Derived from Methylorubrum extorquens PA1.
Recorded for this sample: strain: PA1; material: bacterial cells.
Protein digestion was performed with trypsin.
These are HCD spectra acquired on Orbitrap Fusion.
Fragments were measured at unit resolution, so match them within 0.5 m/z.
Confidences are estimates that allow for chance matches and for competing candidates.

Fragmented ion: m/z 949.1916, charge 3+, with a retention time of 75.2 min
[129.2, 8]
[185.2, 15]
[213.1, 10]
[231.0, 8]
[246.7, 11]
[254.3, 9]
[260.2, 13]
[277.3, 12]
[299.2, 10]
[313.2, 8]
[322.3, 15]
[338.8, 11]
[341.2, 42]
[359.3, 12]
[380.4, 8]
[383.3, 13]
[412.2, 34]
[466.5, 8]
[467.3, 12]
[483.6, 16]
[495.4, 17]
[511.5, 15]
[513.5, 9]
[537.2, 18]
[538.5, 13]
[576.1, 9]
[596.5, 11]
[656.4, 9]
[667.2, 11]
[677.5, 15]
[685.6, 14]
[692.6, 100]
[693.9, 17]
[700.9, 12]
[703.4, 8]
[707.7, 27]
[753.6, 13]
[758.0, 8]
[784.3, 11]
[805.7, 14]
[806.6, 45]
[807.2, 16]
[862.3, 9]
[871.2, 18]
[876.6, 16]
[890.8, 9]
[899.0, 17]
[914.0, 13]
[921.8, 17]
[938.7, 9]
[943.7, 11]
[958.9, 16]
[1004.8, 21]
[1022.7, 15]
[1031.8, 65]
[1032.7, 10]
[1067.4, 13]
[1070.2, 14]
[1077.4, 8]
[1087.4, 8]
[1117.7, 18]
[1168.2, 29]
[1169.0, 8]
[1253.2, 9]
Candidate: VLQAVTTAGYTEPTPIQAQAIPHVLAR
Confidence in the match: 99%
Share of listed intensity explained: 48% | Bonds covered: 13 of 26 | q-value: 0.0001 | Neutral mass: 2844.553 Da
Fragment ions: 341.2: b3; 359.3: y3; 412.2: b4; 511.5: b5; 685.6: a7; 692.6: y6; 707.7: y13^2; 758.0: y14^2; 805.7: y7; 806.6: y15^2; 871.2: y16^2; 876.6: y8; 921.8: y17^2 or b18^2; 1004.8: y9 or b10; 1031.8: y19^2; 1067.4: y20^2; 1168.2: y22^2; 1253.2: y24^2